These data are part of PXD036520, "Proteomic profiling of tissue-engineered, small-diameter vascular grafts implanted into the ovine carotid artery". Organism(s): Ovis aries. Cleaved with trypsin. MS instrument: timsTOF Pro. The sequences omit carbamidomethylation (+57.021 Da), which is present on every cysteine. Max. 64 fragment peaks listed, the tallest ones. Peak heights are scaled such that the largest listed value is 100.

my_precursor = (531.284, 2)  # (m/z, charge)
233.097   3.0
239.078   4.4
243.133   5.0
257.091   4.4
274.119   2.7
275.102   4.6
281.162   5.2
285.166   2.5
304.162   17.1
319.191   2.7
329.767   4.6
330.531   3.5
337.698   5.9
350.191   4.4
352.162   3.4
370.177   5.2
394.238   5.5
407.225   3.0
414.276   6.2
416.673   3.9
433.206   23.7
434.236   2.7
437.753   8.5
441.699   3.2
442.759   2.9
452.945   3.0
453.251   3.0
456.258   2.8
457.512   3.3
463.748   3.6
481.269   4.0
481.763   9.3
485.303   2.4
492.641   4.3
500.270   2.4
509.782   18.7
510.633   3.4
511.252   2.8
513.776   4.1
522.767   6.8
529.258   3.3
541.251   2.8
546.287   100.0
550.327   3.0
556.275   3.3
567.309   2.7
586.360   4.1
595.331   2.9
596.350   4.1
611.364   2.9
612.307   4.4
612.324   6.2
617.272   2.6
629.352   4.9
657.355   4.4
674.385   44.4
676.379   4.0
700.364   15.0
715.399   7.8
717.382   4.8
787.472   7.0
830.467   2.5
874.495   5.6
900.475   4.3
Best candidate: [Carbamyl]-GSSLKIEER, probability 90%
Modifications: carbamylation on the N-terminus
Bonds covered: 7 of 8
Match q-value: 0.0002
Order not shown by the fragments: E8-R9
Fragment assignments:
233.097   3.0 <unassigned>
239.078   4.4 <unassigned>
243.133   5.0 <internal-IE>
257.091   4.4 <b3-H2O>
274.119   2.7 <unassigned>
275.102   4.6 <b3>
281.162   5.2 <unassigned>
285.166   2.5 <unassigned>
304.162   17.1 <y2>
319.191   2.7 <unassigned>
329.767   4.6 <unassigned>
330.531   3.5 <unassigned>
337.698   5.9 <y5²⁺>
350.191   4.4 <unassigned>
352.162   3.4 <unassigned>
370.177   5.2 <b4-H2O>
394.238   5.5 <y6²⁺>
407.225   3.0 <unassigned>
414.276   6.2 <unassigned>
416.673   3.9 <unassigned>
433.206   23.7 <y3>
434.236   2.7 <unassigned>
437.753   8.5 <y7²⁺>
441.699   3.2 <unassigned>
442.759   2.9 <unassigned>
452.945   3.0 <unassigned>
453.251   3.0 <unassigned>
456.258   2.8 <unassigned>
457.512   3.3 <unassigned>
463.748   3.6 <unassigned>
481.269   4.0 <y8²⁺>
481.763   9.3 <unassigned>
485.303   2.4 <unassigned>
492.641   4.3 <unassigned>
500.270   2.4 <internal-KIEE>
509.782   18.7 <unassigned>
510.633   3.4 <unassigned>
511.252   2.8 <unassigned>
513.776   4.1 <unassigned>
522.767   6.8 <p-NH3²⁺>
529.258   3.3 <y4-NH3>
541.251   2.8 <unassigned>
546.287   100.0 <y4>
550.327   3.0 <unassigned>
556.275   3.3 <unassigned>
567.309   2.7 <unassigned>
586.360   4.1 <unassigned>
595.331   2.9 <unassigned>
596.350   4.1 <unassigned>
611.364   2.9 <unassigned>
612.307   4.4 <unassigned>
612.324   6.2 <b6-NH3>
617.272   2.6 <unassigned>
629.352   4.9 <b6>
657.355   4.4 <y5-NH3>
674.385   44.4 <y5>
676.379   4.0 <unassigned>
700.364   15.0 <unassigned>
715.399   7.8 <unassigned>
717.382   4.8 <unassigned>
787.472   7.0 <y6>
830.467   2.5 <unassigned>
874.495   5.6 <y7>
900.475   4.3 <unassigned>